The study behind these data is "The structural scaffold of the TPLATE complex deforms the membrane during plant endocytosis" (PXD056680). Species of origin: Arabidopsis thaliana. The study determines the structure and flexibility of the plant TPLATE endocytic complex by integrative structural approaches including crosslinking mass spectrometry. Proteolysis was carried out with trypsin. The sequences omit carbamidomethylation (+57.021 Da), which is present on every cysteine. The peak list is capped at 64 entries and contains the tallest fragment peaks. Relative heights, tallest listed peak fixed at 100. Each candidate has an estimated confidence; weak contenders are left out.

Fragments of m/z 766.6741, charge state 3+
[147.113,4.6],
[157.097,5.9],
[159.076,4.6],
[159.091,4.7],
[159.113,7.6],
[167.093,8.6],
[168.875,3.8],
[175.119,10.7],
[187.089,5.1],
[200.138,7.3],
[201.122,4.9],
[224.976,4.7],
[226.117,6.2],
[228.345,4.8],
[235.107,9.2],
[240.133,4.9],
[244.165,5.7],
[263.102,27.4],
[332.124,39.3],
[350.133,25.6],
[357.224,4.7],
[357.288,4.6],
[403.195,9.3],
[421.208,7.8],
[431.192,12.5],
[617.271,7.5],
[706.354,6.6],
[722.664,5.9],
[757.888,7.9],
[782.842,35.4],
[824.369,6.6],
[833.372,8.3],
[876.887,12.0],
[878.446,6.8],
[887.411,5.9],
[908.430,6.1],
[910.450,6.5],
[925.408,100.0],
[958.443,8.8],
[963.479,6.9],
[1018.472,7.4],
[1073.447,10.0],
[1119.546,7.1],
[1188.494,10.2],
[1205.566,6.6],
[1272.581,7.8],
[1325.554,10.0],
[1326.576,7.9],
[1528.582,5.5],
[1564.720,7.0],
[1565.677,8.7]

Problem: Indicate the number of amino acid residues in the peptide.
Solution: Length: 21 residues.

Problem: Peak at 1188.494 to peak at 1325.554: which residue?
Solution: The gap amounts to 137.060; the matching residue is histidine (H) at residue mass 137.059.

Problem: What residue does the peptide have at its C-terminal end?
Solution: Arginine [R].

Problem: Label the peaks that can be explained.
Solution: y1 (175.119), y8 (958.443), y9 (1073.447), y10 (1188.494), y11 (1325.554), y14^2 (782.842), y15^2 (833.372), y16^2 (876.887), y17^2 (925.408), y19^2 (1018.472), b2 (263.102), b3 (350.133), y15-H2O^2 (824.369), b3-H2O (332.124), b4-H2O (431.192), a2 (235.107), internal PAA (240.133)

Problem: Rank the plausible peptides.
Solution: FDSVPSTPAAHDDFSNNSFSR
Match confidence: 0.99

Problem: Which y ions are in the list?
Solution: y1, y8, y9, y10, y11, y14, y15, y16, y17 and y19.

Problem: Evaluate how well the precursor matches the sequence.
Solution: Compared with the calculated m/z (766.6734), the error amounts to +0.9 ppm.